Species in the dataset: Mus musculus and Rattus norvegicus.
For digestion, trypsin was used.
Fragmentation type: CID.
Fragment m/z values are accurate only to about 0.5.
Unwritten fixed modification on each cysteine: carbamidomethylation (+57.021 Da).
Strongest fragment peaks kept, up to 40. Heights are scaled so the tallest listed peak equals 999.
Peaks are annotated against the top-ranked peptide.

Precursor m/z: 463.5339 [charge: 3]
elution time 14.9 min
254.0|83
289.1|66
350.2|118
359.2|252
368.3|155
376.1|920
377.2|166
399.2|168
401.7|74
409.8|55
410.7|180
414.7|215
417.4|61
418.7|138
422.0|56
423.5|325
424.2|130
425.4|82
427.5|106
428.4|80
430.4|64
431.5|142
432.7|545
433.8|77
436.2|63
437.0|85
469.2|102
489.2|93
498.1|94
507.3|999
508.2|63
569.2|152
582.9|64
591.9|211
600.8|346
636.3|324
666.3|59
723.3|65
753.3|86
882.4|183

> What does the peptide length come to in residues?
The peptide is 12 residues long.

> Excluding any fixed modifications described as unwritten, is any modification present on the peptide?
No, none to report.

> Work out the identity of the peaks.
289.1  y2 +NR
376.1  y3 +S
507.3  y4 +M
636.3  y5 +E
723.3  y6 +S
410.7  y7(2+) +P
600.8  y10(2+) +NHE
569.2  b5
666.3  b6 +P
753.3  b7 +S
882.4  b8 +E
359.2  y3-17
489.2  y4-18
401.7  y7-18(2+)
591.9  y10-18(2+)
368.3  b7-18(2+)
432.7  b8-18(2+)
508.2  y4 iso1

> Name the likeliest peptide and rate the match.
STNHEPSEMSNR (secure)

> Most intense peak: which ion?
The peak at m/z 507.3 is the ion y4, which here means the last 4 residues (MSNR), charge 1+.

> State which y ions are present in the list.
y2, y3, y4, y5, y6, y7 and y10.

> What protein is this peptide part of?
Cerebellin-1 (Cbln1, Q9R171, Mus musculus), residues 69 to 80 (not unique: other genes encoding it, 3).

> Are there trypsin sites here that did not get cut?
The peptide contains none.